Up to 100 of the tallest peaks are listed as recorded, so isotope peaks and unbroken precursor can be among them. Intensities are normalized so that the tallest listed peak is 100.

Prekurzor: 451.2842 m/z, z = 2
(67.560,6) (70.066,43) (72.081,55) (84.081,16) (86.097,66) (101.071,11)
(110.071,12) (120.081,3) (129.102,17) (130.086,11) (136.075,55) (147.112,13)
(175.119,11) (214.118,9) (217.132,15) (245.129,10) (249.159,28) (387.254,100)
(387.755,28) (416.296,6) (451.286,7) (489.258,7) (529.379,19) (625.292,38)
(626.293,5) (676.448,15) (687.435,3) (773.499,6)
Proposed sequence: GAPFIIKR - probable / GAPFILKR - unlikely
The I/L forms fit the peaks equally well.
Modified residues: none | Elemental formula: C43H72N12O9 | Calculated mass: 900.5545 Da | Error: -0.7 ppm | Intensity explained: 58% | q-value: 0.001 | Observed mass: 900.554 Da | Residues the ladder does not order: G1-A2, I6-K7
Matched peaks (first sequence):
mz,ion
175.119,y1
416.296,y3
529.379,y4
676.448,y5
773.499,y6
387.254,y6(2+)
101.071,a2
451.286,p(2+)
217.132,internal-PF-CO
245.129,internal-PF
70.066,imm(P)
84.081,imm(K-NH3)
86.097,imm(L/I)
120.081,imm(F)
387.755,y6(2+)+i

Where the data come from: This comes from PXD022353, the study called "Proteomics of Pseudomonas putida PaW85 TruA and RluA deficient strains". Taxonomy: Pseudomonas putida KT2440. Sample conditions: strain: PaW85 (KT2440 isogenic); material: whole cells; genotype: rluA deletion; medium: M9 glucose + casamino acids; time: mid-log phase. Proteolysis: trypsin. Measurements were performed with LTQ Orbitrap XL as the instrument.